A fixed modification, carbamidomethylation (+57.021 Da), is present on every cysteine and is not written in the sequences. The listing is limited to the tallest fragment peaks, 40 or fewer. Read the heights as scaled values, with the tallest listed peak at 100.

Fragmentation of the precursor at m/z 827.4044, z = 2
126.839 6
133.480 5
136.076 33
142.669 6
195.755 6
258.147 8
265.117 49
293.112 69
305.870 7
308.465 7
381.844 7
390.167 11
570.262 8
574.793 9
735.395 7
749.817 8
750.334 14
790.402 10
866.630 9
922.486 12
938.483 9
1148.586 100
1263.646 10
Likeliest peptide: YEVNPEYIEQLEK
Probability: 0.90
Bond coverage: 3 of 12 | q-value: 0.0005 | Order not fixed by the main ion series: Y1-E2, V3-N4, P5-E6, Y7-K13
Annotation: 136.076 Imm-Y, 258.147 y2-H2O, 265.117 a2, 293.112 b2, 390.167 internal PEY, 574.793 y9^2, 922.486 y7, 1148.586 y9

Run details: The study's record names Spodoptera frugiperda and Trichoplusia ni. Conditions of this sample: strain: High Five; material: cells; extract: tryptic peptides, high pH reversed-phase prefractionated; method: MaxQuant Andromeda peak list, HCD FTMS. Proteolysis was carried out with trypsin. These are deconvoluted peaks, so an ion of higher charge, the precursor included, can appear at its 1+ m/z.